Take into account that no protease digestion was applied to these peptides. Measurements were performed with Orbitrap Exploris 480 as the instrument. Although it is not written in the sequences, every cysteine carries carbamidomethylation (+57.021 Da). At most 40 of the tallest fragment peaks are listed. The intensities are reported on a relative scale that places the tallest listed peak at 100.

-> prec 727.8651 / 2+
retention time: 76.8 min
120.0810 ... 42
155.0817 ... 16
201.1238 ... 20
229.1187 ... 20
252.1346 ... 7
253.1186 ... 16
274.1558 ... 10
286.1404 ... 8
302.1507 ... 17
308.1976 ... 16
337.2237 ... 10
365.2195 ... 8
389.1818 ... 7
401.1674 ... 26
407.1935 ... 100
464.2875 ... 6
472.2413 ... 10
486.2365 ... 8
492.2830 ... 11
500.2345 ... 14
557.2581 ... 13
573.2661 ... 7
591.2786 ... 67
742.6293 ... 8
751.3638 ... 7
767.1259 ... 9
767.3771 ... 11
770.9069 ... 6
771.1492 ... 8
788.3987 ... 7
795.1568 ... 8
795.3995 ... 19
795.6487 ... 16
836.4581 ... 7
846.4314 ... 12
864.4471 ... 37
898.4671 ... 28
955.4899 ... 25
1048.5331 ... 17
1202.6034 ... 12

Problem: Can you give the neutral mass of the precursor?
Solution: Evaluating 2 × (m/z − 1.00728) gives 1453.716 Da.

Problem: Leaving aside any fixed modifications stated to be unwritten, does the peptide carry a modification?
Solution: No modifications to list.

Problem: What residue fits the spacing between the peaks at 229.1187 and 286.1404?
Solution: The gap equals 57.0217 and corresponds to glycine (G), which has a residue mass of 57.0215.

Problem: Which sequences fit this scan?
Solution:
1) DLGDVGPPIPSPGFS [0.99]

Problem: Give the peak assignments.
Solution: y4 = 407.1935, y6 = 591.2786, F immonium = 120.0810, b9 = 864.4471, y9 = 898.4671, b4 = 401.1674, y10 = 955.4899, b2 = 229.1187, a2 = 201.1238, int. PGF = 302.1507, b11 = 1048.5331, int. GP = 155.0817, y2 = 253.1186, int. PPI = 308.1976, b5 = 500.2345, b6 = 557.2581, b13 = 1202.6034, b9-18 = 846.4314, int. PPIPS = 492.2830, a5 = 472.2413, int. PSPGF = 486.2365, b3 = 286.1404, int. GPPI = 365.2195, a9 = 836.4581, y6-18 = 573.2661, int. GPP = 252.1346, y4-18 = 389.1818, b8 = 751.3638

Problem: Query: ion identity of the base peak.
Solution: m/z 407.1935 is labelled y4, which refers to the last 4 residues (PGFS), charge 1+.

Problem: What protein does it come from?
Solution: Olfactomedin-4 (OLFM4, Q6UX06), residues 21 to 35.